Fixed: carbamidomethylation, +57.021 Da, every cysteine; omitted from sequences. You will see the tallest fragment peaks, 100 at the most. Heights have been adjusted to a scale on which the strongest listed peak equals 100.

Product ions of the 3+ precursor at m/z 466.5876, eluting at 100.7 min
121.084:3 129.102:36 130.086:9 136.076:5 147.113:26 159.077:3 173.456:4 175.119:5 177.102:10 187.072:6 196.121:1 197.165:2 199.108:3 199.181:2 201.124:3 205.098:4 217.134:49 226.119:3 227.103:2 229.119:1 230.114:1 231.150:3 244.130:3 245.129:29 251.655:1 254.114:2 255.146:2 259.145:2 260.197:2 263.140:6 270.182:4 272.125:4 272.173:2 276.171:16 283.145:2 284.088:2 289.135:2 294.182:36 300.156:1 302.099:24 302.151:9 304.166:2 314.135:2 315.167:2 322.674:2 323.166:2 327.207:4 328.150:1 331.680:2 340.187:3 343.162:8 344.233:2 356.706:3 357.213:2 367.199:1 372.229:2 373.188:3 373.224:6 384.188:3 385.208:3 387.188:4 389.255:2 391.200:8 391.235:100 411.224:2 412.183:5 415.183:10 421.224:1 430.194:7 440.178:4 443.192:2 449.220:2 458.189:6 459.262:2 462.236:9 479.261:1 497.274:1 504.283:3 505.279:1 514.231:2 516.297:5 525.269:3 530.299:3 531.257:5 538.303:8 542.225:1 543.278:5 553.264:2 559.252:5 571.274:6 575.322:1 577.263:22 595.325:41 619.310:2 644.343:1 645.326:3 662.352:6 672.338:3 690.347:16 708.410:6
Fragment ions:
m/z 147.113: y1 +K
m/z 294.182: y2 +F
m/z 391.235: y3 +P
m/z 196.121: y3²⁺
m/z 538.303: y4 +F
m/z 595.325: y5 +G
m/z 708.410: y6 +I
m/z 504.283: y9²⁺ +ADL
m/z 276.171: b2 +FK
m/z 391.200: b3 +D
m/z 462.236: b4 +A
m/z 577.263: b5 +D
m/z 289.135: b5²⁺
m/z 690.347: b6 +L
m/z 129.102: y1-H2O
m/z 130.086: y1-NH3
m/z 373.224: y3-H2O
m/z 259.145: b2-NH3
m/z 373.188: b3-H2O
m/z 559.252: b5-H2O
m/z 672.338: b6-H2O
m/z 662.352: a6
m/z 159.077: int DA-CO
m/z 177.102: int GF-CO
m/z 187.072: int DA
m/z 201.124: int DL-CO
m/z 205.098: int GF
m/z 217.134: int FP-CO
m/z 229.119: int DL
m/z 244.130: int KD
m/z 245.129: int FP
m/z 300.156: int ADL
m/z 302.099: int DAD
m/z 302.151: int GFP
m/z 315.167: int KDA
m/z 415.183: int DADL
m/z 430.194: int KDAD
m/z 449.220: int GFPF
Proposed peptide: FKDADLIGFPFK
Reliability: almost certain, 99%
Also possible: none
Chemical formula: C69H100N14O17; Calculated mass: 1396.7391 Da; Matched intensity: 75%; Bond coverage: 10 of 11; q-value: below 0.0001; Protein's organism: Fusobacterium nucleatum; Observed mass: 1396.741 Da

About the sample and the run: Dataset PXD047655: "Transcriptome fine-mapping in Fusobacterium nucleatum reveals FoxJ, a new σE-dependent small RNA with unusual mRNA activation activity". Sample: Fusobacterium nucleatum subsp. nucleatum ATCC 23726. Sample details: strain: ATCC 23726; material: cells; genome: NZ_CP028109.1. Digestion protease: trypsin. Acquired on Orbitrap Fusion with HCD.